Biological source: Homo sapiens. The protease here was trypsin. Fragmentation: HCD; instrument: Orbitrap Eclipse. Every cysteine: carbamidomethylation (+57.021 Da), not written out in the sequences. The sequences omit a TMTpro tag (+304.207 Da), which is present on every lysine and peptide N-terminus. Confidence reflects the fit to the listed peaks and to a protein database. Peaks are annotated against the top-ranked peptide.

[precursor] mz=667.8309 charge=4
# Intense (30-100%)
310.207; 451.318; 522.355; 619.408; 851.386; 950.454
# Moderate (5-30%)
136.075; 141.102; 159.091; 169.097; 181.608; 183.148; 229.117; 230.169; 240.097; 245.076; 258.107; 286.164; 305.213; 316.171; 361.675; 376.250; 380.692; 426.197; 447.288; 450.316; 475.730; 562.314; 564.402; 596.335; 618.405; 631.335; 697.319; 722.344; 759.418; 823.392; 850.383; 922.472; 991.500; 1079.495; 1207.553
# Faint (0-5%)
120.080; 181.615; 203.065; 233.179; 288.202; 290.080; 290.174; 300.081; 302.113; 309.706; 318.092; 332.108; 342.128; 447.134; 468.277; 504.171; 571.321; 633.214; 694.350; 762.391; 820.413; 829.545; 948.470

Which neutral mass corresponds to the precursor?
The neutral mass is 2667.294 Da, from (m/z − 1.00728) × 4.

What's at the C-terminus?
Lysine, symbol K.

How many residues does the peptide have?
Residue count: 18.

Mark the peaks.
451.318 (y1 +K), 522.355 (y2 +A), 619.408 (y3 +P), 310.207 (y3++), 829.545 (y5 +PI), 376.250 (b1 +A), 447.288 (b2 +A), 562.314 (b3 +D), 722.344 (b4 +C), 851.386 (b5 +E), 950.454 (b6 +V), 1079.495 (b7 +E), 1207.553 (b8 +Q), 694.350 (a4), 823.392 (a5), 141.102 (PA-CO internal), 169.097 (PA internal), 203.065 (DS internal), 229.117 (EV internal), 240.097 (EQ-H2O internal), 245.076 (DE internal), 258.107 (EQ internal), 290.080 (CE internal), 300.081 (DSD-H2O internal), 302.113 (WD internal), 318.092 (DSD internal), 332.108 (SDE internal), 342.128 (DEP internal), 447.134 (DSDE internal), 504.171 (DCEV internal), 159.091 (Imm-W), 305.213 (intact tag)

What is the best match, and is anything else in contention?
{"AADCEVEQWDSDEPIPAK": 0.99}

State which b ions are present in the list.
b1, b2, b3, b4, b5, b6, b7 and b8.